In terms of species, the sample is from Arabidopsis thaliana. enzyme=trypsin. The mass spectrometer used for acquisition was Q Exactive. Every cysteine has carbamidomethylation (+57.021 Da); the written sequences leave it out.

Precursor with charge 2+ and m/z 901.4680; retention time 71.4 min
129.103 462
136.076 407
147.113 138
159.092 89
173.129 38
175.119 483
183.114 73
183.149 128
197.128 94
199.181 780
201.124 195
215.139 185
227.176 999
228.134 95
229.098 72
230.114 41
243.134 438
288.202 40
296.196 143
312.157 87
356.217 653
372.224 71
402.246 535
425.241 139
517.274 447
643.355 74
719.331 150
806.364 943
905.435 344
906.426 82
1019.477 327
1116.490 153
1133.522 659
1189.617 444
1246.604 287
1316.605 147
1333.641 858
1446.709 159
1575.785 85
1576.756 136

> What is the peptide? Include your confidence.
ILEISLNNVSSDDLNR
Match probability: 99%

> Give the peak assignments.
  175.119 y_1
  402.246 y_3
  517.274 y_4
  719.331 y_6
  806.364 y_7
  905.435 y_8
  1019.477 y_9
  1133.522 y_10
  1246.604 y_11
  1333.641 y_12
  1446.709 y_13
  227.176 b_2
  356.217 b_3
  1116.490 y_10-NH3
  1316.605 y_12-NH3
  199.181 a_2
  173.129 IS-CO internal
  183.114 IS-H2O internal
  201.124 IS internal
  215.139 LE-CO internal
  228.134 LN internal
  243.134 LE internal